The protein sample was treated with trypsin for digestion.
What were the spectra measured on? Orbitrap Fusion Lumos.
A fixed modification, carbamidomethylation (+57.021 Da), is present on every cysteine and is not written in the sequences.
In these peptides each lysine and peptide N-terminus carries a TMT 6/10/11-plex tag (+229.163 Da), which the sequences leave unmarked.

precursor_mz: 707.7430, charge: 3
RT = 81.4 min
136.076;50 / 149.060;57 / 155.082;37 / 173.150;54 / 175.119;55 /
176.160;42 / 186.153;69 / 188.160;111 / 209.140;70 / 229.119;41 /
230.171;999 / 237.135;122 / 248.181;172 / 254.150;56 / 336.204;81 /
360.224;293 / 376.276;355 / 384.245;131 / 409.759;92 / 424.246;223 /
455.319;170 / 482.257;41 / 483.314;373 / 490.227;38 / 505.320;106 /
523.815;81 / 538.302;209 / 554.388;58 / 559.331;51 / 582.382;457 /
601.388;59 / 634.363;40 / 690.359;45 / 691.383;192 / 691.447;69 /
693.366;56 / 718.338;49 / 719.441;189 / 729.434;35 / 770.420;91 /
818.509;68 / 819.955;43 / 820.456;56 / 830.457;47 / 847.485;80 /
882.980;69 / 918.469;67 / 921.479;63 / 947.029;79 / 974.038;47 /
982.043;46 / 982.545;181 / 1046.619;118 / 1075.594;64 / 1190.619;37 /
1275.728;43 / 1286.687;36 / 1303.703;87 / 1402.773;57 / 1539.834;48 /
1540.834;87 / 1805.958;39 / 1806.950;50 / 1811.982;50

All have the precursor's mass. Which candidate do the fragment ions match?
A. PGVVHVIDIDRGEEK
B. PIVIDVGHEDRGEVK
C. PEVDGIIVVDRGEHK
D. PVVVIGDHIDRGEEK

PGVVHVIDIDRGEEK (A). b and y ions matched in the spectrum: 23 for A, 1 for B, 1 for C and 10 for D.

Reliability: 99%
Assignments:
376.276	y1
505.320	y2
634.363	y3
691.383	y4
847.485	y5
424.246	y5^2
1075.594	y7
538.302	y7^2
1190.619	y8
1303.703	y9
1402.773	y10
1539.834	y11
770.420	y11^2
819.955	y12^2
384.245	b2
483.314	b3
582.382	b4
719.441	b5
360.224	b5^2
818.509	b6
409.759	b6^2
1046.619	b8
523.815	b8^2
830.457	y5-17
1286.687	y9-17
455.319	a3
554.388	a4
691.447	a5
209.140	internal-VH-28
229.119	internal-ID
237.135	internal-VH
336.204	internal-VVH
230.171	tag ion
820.456	y12^2 isotope
1540.834	y11 isotope